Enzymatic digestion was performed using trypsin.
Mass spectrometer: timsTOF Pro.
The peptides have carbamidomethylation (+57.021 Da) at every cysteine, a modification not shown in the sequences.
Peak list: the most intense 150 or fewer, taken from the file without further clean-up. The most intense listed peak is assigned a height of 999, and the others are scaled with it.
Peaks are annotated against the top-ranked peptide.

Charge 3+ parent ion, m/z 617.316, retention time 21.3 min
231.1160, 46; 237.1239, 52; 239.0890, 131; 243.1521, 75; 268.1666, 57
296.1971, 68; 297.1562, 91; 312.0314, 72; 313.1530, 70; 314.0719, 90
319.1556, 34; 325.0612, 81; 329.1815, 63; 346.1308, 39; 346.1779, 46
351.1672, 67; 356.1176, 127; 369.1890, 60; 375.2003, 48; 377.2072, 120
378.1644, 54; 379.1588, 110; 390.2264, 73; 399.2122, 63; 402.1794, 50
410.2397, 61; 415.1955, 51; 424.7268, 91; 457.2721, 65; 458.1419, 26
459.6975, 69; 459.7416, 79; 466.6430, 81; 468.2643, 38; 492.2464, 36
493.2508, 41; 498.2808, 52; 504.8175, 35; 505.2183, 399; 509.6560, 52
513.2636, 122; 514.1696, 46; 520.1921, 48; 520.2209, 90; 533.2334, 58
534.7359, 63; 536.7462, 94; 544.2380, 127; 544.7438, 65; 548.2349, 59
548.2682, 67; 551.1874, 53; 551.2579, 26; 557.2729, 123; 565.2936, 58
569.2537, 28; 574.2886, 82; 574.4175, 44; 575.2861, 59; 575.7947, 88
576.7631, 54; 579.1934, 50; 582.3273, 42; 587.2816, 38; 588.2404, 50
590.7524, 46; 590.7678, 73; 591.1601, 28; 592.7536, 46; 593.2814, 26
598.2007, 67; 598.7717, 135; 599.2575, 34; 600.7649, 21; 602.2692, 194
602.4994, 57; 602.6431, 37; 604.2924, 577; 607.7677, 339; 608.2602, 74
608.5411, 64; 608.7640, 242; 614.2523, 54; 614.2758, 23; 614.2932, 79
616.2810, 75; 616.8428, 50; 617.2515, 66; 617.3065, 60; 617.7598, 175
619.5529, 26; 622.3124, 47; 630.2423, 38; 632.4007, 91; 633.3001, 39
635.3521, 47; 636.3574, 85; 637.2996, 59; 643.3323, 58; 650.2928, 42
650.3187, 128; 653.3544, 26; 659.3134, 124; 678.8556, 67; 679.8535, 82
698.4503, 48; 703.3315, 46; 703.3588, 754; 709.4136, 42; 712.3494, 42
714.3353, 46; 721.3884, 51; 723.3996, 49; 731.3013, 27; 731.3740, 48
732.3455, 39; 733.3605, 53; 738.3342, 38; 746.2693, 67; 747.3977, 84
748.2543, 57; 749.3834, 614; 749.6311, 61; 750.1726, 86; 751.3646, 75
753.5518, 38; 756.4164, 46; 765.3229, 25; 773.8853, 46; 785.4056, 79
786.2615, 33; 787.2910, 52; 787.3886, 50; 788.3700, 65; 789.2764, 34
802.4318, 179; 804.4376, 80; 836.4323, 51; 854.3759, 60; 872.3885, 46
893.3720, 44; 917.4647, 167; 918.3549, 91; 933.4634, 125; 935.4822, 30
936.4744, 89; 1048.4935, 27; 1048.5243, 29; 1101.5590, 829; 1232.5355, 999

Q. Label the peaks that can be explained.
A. [(319.1556, "y3 +DGK"), (505.2183, "y5 +DA"), (604.2924, "y6 +V"), (703.3588, "y7 +V"), (802.4318, "y8 +V"), (933.4634, "y9 +M"), (1101.5590, "y11 +PA"), (679.8535, "y14++ +TGV"), (379.1588, "b3 +TYN"), (492.2464, "b4 +I"), (593.2814, "b5 +T"), (650.3187, "b6 +G"), (749.3834, "b7 +V"), (917.4647, "b9 +PA"), (1048.5243, "b10 +M"), (785.4056, "y8-NH3"), (731.3740, "b7-H2O"), (732.3455, "b7-NH3"), (237.1239, "a2"), (351.1672, "a3"), (565.2936, "a5"), (721.3884, "a7"), (268.1666, "VPA internal"), (329.1815, "NIT internal")]

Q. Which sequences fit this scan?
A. TYNITGVPAMVVVDADGK (confidence 99%)

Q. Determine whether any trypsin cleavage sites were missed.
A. Zero.

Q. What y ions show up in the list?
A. y3, y5, y6, y7, y8, y9, y11 and y14.

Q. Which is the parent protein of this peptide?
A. Thioredoxin domain-containing protein (Amuc_2057, B2UP96), residues 119 to 136.